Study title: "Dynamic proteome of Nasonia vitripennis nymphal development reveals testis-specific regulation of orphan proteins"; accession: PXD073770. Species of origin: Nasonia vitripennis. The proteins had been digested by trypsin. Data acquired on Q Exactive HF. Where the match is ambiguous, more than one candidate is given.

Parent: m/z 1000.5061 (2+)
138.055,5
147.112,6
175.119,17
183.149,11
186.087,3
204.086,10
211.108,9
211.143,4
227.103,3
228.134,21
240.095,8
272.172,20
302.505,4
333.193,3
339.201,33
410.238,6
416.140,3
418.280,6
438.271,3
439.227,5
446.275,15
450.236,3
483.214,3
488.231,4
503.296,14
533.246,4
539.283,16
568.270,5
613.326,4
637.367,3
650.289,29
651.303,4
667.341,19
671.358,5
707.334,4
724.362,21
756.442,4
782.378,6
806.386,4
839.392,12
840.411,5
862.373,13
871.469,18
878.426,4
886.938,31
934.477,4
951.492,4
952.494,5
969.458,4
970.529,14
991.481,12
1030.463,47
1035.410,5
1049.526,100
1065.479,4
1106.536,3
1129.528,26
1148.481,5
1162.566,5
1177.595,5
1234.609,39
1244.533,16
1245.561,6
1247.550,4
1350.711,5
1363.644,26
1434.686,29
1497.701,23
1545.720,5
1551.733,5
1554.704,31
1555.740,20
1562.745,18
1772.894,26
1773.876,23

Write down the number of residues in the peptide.
The peptide has 18 residues.

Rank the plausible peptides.
VQPLQAEGQPLGDVEYTR (confidence 0.99)

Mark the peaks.
y9+ = 1049.526, y11+ = 1234.609, int. QPL = 339.201, y16++ = 886.938, y13+ = 1434.686, y12+ = 1363.644, y16+ = 1772.894, b2+ = 228.134, y5+ = 667.341, y14+ = 1562.745, y1+ = 175.119, int. PLQAE = 539.283, y7+ = 839.392, int. PL-CO = 183.149, b2-NH3+ = 211.108, int. PLQA = 410.238, y6+ = 782.378, y4+ = 568.270, y14-NH3+ = 1545.720, b9+ M+1 = 952.494, y10+ = 1177.595, y3+ = 439.227, b9+ = 951.492, int. PL = 211.143, y16-NH3++ = 878.426, b6+ = 637.367, int. GQ = 186.087, b4+ = 438.271

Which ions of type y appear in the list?
y1, y3, y4, y5, y6, y7, y9, y10, y11, y12, y13, y14 and y16.

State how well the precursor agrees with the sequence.
theoretical_mz=1000.5078; error=-1.7 ppm.

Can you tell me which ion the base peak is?
The peak at m/z 1049.526 comes from y9+, that is, the last 9 residues (PLGDVEYTR), charge 1+.